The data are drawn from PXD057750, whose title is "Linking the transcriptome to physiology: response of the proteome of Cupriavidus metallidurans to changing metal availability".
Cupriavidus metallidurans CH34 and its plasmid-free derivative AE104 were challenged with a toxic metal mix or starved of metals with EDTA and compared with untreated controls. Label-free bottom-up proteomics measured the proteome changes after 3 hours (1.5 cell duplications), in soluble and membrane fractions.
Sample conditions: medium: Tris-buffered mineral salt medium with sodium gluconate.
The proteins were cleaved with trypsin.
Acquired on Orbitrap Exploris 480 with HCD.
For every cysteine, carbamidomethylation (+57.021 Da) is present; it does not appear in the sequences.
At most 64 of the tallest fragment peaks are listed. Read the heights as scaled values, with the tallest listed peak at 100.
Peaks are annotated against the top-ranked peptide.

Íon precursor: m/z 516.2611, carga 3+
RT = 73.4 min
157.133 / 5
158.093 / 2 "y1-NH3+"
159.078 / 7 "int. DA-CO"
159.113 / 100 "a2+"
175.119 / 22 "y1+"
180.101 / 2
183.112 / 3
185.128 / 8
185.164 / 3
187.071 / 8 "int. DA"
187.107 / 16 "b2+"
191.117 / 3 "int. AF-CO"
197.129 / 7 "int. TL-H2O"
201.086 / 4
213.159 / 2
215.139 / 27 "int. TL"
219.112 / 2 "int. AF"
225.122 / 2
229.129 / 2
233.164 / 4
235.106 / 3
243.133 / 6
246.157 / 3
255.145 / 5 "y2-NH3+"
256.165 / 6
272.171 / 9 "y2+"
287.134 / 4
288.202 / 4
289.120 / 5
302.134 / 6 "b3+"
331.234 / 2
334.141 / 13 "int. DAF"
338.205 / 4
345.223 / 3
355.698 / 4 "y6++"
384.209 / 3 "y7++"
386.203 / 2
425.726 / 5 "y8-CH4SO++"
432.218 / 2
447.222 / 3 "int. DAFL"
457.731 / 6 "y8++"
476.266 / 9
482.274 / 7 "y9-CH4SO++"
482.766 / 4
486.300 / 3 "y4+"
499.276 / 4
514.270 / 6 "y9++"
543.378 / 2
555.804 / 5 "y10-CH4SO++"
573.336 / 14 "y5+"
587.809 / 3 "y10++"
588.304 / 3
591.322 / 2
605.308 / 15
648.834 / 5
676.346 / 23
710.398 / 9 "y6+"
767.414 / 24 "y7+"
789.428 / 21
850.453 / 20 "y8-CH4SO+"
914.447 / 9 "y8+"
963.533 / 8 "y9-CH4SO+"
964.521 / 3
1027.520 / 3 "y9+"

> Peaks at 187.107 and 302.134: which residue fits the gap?
Gap of 115.027 observed, consistent with residue mass 115.027 for aspartate (D).

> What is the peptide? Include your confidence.
SVDAFLM[Oxidation]GHSTLPR, firm
Apparently also in the isolation window: EILAEMVAR/2 at m/z 516.28, with b2+ 243.133, y2+ 246.157, y3+ 345.223, y4+ 476.266, y5+ 605.308, y6+ 676.346, y7+ 789.428